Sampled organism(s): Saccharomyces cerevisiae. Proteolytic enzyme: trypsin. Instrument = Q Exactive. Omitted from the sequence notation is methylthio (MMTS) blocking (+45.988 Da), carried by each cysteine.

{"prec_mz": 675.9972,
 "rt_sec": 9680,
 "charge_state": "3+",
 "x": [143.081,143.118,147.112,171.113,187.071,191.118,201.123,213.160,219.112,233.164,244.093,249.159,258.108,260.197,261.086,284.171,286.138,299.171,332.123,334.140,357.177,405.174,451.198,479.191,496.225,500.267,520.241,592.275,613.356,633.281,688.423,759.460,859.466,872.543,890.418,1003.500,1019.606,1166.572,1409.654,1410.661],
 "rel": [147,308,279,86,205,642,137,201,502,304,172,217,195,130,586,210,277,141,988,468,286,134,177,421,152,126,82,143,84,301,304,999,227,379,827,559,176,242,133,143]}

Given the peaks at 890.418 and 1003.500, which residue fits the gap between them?
Subtraction gives 113.082, which matches the residue mass of leucine or isoleucine (L/I) (113.084).

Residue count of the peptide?
Residue count: 18.

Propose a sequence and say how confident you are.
{"FADAVLDQYIGSIHSLCK": "firm"}

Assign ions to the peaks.
147.112 y1; 191.118 a2; 219.112 b2; 258.108 internal-ADA; 286.138 internal-DAV; 334.140 b3; 357.177 internal-LDQ; 405.174 b4; 479.191 y4-NH3; 496.225 y4; 520.241 internal-LDQY; 633.281 y5; 890.418 y8; 1003.500 y9; 1166.572 y10; 1409.654 y12; 1410.661 y12 iso1

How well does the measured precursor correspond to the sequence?
m/z (calc) = 675.9973; error = -0.1 ppm.